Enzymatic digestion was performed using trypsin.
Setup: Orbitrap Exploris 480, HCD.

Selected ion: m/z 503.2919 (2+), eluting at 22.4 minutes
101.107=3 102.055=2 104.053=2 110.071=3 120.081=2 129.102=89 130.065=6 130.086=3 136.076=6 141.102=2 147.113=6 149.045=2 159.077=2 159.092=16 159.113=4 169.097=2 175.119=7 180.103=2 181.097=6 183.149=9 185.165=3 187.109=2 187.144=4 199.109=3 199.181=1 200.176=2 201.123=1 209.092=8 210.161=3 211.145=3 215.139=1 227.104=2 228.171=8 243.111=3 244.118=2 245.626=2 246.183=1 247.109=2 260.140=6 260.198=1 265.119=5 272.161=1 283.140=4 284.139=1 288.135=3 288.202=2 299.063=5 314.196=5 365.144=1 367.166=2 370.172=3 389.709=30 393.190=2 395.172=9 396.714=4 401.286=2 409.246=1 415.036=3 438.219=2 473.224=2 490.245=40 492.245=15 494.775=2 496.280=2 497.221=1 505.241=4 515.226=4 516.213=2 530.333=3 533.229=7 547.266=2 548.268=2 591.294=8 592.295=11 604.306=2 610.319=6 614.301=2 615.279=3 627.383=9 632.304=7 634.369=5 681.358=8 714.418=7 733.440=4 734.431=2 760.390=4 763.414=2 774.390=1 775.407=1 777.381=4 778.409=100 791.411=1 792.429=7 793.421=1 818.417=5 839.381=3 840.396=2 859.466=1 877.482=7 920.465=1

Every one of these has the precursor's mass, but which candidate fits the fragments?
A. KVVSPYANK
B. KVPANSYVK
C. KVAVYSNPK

Option B.

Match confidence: secure
Labelled peaks:
| m/z | ion |
|---|---|
| 101.107 | a1 |
| 129.102 | y1-H2O |
| 130.086 | y1-NH3 |
| 136.076 | imm(Y) |
| 147.113 | y1 |
| 200.176 | a2 |
| 210.161 | b2-H2O |
| 211.145 | b2-NH3 |
| 228.171 | b2 |
| 246.183 | y2 |
| 283.140 | int. PAN |
| 365.144 | int. NSY |
| 370.172 | int. PANS |
| 389.709 | y7++ |
| 409.246 | y3 |
| 494.775 | p-NH3++ |
| 496.280 | y4 |
| 610.319 | y5 |
| 632.304 | int. PANSYV |
| 681.358 | y6 |
| 760.390 | b7 |
| 778.409 | y7 |
| 859.466 | b8 |
| 877.482 | y8 |